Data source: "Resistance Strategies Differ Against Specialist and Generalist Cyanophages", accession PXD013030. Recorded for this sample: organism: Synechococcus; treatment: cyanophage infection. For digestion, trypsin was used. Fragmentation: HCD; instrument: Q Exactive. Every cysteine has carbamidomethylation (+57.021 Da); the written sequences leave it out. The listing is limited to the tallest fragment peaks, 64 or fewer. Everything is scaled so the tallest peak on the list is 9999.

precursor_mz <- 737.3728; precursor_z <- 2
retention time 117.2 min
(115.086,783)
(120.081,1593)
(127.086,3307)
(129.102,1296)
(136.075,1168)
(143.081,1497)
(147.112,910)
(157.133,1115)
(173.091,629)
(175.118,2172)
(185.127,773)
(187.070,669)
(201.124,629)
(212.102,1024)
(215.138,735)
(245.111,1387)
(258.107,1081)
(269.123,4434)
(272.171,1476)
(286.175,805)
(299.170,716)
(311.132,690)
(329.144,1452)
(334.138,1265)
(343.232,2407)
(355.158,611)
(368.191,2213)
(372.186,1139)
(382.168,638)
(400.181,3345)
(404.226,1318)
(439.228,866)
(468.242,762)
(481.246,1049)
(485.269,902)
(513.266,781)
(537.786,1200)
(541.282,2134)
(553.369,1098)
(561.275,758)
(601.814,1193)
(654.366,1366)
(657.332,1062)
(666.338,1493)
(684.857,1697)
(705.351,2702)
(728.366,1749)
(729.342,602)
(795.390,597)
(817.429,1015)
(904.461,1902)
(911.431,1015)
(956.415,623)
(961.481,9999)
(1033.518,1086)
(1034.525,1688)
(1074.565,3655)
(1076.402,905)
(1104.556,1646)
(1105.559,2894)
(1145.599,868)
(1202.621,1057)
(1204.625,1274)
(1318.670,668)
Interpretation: AAEGAIGSYIHTGAR
Probability correct: 99%
Mods: none; Molecular formula: C63H100N20O21; Theoretical neutral mass: 1472.7372 Da; Error: -4.2 ppm; Matched intensity: 51%; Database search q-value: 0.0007; Observed mass: 1472.731 Da
Matched peaks: {"175.118": "y1", "404.226": "y4", "541.282": "y5", "654.366": "y6", "817.429": "y7", "904.461": "y8", "961.481": "y9", "481.246": "y9²⁺", "1074.565": "y10", "537.786": "y10²⁺", "1145.599": "y11", "1202.621": "y12", "601.814": "y12²⁺", "666.338": "y13²⁺", "143.081": "b2", "329.144": "b4", "400.181": "b5", "513.266": "b6", "311.132": "b4-H2O", "382.168": "b5-H2O", "115.086": "a2", "372.186": "a5", "485.269": "a6", "728.366": "p-H2O²⁺", "157.133": "internal AI-CO", "185.127": "internal AI", "187.070": "internal EG", "258.107": "internal AEG", "299.170": "internal GAIG", "136.075": "Y immonium"}